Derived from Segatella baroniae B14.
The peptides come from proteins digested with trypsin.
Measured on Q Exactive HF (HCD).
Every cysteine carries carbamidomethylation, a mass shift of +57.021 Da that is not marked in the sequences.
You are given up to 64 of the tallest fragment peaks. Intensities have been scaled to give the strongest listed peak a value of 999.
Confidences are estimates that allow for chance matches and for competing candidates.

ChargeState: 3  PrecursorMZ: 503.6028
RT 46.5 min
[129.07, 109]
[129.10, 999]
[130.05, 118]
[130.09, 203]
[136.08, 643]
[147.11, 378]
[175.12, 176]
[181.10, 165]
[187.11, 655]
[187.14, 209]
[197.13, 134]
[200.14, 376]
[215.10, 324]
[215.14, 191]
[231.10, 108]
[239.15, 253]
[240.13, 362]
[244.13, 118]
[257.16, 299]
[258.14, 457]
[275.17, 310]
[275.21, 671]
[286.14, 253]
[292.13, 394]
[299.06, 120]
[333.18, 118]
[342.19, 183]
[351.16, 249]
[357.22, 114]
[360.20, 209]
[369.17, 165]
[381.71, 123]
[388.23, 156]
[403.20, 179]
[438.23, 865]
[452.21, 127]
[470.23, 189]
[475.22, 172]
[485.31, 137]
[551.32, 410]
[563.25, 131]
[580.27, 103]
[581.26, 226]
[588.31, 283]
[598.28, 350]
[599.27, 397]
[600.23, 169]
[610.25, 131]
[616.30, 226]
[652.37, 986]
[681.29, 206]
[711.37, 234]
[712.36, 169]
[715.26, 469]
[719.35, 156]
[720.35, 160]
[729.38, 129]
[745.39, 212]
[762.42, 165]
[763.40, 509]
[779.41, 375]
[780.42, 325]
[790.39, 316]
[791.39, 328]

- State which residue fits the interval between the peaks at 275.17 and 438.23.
  With a residue mass of 163.06, tyrosine (Y) matches the gap of 163.06.

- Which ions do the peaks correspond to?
  y1 147.11
y2 275.17
y3 438.23
y4 551.32
y5 652.37
y6 780.42
b2 257.16
b4^2+ 244.13
b6 729.38
y1-18 129.10
y1-17 130.09
y2-17 258.14
y6-18 762.42
y6-17 763.40
y6-18^2+ 381.71
b2-18 239.15
b2-17 240.13
b3-17 369.17
b4-17 470.23
b5-18 598.28
b5-17 599.27
b6-18 711.37
internal-TL-28 187.14
internal-TL-18 197.13
internal-TL 215.14
internal-ET 231.10
internal-YQ 292.13
imm Y 136.08

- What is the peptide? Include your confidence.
  QKETELQTLYQK
Conf.: almost certain, 99%
Probably co-isolated: DVAMLDANR, 2+, precursor 502.74. Ions: y1 175.12, b2 215.10, b3 286.14, y3 360.20, y4 475.22, y5 588.31, y6 719.35, y7 790.39